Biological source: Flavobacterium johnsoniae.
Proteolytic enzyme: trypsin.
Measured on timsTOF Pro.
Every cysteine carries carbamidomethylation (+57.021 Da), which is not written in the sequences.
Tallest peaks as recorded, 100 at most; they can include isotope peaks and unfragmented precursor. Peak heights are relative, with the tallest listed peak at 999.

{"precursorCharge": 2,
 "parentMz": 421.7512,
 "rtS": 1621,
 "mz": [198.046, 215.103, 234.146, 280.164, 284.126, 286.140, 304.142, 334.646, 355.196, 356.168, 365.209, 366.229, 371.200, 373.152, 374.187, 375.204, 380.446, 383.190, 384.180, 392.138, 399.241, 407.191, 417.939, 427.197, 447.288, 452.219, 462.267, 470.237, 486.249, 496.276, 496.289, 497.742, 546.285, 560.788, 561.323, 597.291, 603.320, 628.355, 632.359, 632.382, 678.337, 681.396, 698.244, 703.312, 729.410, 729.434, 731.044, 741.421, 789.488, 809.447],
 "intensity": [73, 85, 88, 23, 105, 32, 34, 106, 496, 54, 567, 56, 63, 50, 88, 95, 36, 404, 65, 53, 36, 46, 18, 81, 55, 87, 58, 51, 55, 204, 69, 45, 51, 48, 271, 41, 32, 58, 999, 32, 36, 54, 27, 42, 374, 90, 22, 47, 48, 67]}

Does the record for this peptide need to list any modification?
No modifications to list.

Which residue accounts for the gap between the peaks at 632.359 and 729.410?
The residue matching the gap of 97.051 is proline (P), residue mass 97.053.

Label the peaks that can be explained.
234.146 = y2, 561.323 = y5, 632.359 = y6, 729.410 = y7, 365.209 = y7 2+, 496.276 = b5, 215.103 = internal DV, 284.126 = internal PAD, 286.140 = internal ADV, 383.190 = internal PADV

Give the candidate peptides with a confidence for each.
IPADVISK (99%)

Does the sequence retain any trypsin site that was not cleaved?
No, none.

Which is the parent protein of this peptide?
Candidate alpha-glycosidase Glycoside hydrolase family 13 (Fjoh_2593, A5FGP4), residues 556 to 563.